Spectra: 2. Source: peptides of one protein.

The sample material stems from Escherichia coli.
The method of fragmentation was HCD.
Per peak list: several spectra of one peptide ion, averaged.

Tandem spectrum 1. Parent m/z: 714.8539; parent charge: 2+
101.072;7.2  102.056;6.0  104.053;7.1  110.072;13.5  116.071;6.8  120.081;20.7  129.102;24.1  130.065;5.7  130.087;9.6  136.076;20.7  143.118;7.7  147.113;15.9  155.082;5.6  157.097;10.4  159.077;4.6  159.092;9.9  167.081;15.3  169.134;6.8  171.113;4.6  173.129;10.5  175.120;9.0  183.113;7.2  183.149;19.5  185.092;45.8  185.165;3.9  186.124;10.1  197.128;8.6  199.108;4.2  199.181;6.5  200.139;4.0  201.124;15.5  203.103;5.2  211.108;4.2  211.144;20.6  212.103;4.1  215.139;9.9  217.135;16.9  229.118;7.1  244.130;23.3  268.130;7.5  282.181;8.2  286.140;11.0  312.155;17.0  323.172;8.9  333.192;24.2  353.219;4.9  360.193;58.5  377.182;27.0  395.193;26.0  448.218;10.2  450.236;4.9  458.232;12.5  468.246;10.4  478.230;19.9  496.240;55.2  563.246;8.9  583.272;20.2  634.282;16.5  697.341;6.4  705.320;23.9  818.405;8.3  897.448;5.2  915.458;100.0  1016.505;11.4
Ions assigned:
129.102: y1-H2O+
130.087: y1-NH3+
147.113: y1+
159.092: imm(W)
183.113: a2+
211.108: b2+
282.181: PLA internal
312.155: b3+
333.192: y2+
353.219: PLAA internal
395.193: b4-H2O+
448.218: y3+
458.232: y8++
468.246: PLAAD internal
496.240: b5-H2O+
563.246: y4+
583.272: PLAADD internal
634.282: y5+
705.320: y6+
818.405: y7+
897.448: y8-H2O+
915.458: y8+
1016.505: y9+
Candidates, best first:
1. E(pyro)VTTTPLAADDWK, very strong, 99%

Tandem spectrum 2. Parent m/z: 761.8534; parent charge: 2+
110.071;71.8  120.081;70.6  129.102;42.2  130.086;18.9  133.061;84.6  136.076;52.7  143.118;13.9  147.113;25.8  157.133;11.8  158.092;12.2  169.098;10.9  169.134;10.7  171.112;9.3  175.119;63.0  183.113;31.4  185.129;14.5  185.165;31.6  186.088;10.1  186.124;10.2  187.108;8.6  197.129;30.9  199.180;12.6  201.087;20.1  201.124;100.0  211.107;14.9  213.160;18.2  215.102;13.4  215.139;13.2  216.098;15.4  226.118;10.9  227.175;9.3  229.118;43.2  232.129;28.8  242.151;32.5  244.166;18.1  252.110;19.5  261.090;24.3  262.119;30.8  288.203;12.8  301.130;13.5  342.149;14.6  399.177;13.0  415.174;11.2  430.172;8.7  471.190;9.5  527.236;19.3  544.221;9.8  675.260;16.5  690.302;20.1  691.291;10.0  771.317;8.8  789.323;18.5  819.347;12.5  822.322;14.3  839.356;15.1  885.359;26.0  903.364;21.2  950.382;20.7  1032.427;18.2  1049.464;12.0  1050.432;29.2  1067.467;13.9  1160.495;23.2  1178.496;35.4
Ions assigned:
110.071: imm(H)
120.081: imm(F)
133.061: y1+
136.076: imm(Y)
185.165: LV-CO internal
201.124: a2+
211.107: b2-H2O+
213.160: LV internal
215.102: y2-NH3+
229.118: b2+
232.129: y2+
242.151: QL internal
252.110: HN internal
261.090: ME internal
262.119: NF internal
301.130: YH internal
342.149: b3-H2O+
399.177: HNF internal
415.174: YHN internal
430.172: EYH internal
471.190: b4-H2O+
527.236: HNFQ internal
544.221: EYHN internal
771.317: b6-H2O+
789.323: b6+
885.359: b7-H2O+
903.364: b7+
1032.427: b8-H2O+
1050.432: b8+
1178.496: b9+
Candidates, best first:
1. EVMEYHNFQLVN, very strong, 99%

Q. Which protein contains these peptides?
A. Adenylosuccinate synthetase (purA, P0A7D4).

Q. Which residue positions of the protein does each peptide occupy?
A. EVMEYHNFQLVN (164-175), EVTTTPLAADDWK (355-367).

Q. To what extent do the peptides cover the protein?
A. Out of 432 residues, 25; that is 6%.